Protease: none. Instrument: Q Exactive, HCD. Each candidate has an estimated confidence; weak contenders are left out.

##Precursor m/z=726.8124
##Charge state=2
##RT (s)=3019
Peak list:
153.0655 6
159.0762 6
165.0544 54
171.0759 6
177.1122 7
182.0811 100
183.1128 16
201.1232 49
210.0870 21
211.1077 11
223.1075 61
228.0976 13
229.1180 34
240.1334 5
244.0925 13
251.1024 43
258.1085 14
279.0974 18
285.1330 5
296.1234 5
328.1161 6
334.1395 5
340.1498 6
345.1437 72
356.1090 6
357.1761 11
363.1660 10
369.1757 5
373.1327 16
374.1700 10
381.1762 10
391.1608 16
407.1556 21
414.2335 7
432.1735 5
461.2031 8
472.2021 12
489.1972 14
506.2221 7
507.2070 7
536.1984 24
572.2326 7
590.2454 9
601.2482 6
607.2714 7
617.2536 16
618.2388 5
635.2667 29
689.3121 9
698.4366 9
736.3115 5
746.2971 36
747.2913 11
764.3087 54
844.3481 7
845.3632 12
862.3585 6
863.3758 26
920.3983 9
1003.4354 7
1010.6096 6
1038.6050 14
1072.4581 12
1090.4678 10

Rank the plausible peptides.
EVYDQEVGTSYY (very strong, 99%)

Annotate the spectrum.
internal GT at 159.0762 | y1 at 182.0811 | a2 at 201.1232 | b2-H2O at 211.1077 | internal SY-CO at 223.1075 | b2 at 229.1180 | internal DQ at 244.0925 | internal SY at 251.1024 | internal QE at 258.1085 | internal YD at 279.0974 | y2 at 345.1437 | internal QEV at 357.1761 | internal DQE at 373.1327 | b3-H2O at 374.1700 | internal YDQ at 407.1556 | y3 at 432.1735 | internal DQEV at 472.2021 | b4-H2O at 489.1972 | internal VYDQ at 506.2221 | b4 at 507.2070 | internal YDQE at 536.1984 | y5-H2O at 572.2326 | y5 at 590.2454 | a5 at 607.2714 | b5-H2O at 617.2536 | b5-NH3 at 618.2388 | b5 at 635.2667 | y6 at 689.3121 | a6 at 736.3115 | b6-H2O at 746.2971 | b6 at 764.3087 | b7-H2O at 845.3632 | b7 at 863.3758 | b8 at 920.3983 | b9-H2O at 1003.4354 | b10-H2O at 1090.4678

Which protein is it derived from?
Melanotransferrin (MELTF, P08582), residues 97 to 108.